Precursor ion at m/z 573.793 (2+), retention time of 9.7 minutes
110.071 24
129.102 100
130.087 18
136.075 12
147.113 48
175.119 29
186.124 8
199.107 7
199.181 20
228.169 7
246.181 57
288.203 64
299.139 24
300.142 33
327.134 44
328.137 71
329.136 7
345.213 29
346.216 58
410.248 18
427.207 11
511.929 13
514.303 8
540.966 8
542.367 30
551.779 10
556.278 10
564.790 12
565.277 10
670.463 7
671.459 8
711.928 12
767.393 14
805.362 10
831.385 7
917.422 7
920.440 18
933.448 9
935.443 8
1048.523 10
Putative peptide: GRNTAQWGTR (prob. 0.60) / something unlisted (prob. 0.40)
Observed mass: 1145.571 Da
Peaks accounted for: y1 = 175.119; parent-H2O++ = 564.790; b8-H2O++ = 427.207; parent-NH3++ = 565.277; y8 = 933.448

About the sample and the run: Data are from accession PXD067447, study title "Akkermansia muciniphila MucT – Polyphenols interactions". Species sampled: Akkermansia muciniphila ATCC BAA-835. The peptides result from digestion with trypsin. The instrument was Orbitrap Exploris 480, and the fragmentation method was HCD.